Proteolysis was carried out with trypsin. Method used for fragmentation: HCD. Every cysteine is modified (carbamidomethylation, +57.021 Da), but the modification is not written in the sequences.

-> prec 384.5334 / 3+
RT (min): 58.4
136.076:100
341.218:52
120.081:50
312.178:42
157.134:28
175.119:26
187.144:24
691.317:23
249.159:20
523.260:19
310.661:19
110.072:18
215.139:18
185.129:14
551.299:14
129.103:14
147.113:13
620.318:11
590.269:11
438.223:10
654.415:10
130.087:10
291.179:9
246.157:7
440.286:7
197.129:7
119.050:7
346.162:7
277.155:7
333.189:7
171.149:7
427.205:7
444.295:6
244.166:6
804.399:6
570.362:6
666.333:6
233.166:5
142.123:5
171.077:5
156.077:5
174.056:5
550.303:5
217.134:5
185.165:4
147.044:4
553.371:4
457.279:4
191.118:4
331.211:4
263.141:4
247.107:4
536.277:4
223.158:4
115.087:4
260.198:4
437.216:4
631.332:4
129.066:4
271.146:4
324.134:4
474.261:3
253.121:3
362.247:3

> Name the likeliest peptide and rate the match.
YLALTYDHR, near certain

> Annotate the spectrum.
136.076 [immonium Y]; 312.178 [y2]; 175.119 [y1]; 691.317 [y5]; 249.159 [a2]; 110.072 [immonium H]; 590.269 [y4]; 438.223 [y7^2]; 346.162 [y5^2]; 277.155 [b2]; 427.205 [y3]; 804.399 [y6]

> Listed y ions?
y1, y2, y3, y4, y5, y6 and y7.

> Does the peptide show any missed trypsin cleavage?
None were missed.